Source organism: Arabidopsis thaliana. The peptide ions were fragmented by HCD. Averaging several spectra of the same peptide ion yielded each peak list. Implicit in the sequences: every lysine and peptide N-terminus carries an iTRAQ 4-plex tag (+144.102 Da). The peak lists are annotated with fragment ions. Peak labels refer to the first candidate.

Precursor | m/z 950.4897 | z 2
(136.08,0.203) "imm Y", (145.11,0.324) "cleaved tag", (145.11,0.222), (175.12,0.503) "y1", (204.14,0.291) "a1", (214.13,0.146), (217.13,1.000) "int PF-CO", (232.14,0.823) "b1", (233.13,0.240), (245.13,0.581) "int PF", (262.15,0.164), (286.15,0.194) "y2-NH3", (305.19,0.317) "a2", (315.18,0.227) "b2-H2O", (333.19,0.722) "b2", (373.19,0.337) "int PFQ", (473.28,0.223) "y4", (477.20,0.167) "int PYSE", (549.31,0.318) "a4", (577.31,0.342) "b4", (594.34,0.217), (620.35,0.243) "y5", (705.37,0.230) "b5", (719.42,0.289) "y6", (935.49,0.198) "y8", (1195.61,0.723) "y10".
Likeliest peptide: STPFQPYSEVFGLQR
Estimated confidence: 50%
Close rivals: STPFQPYSEVFGIQR, probability 50%
Mass alone cannot separate the I and L versions.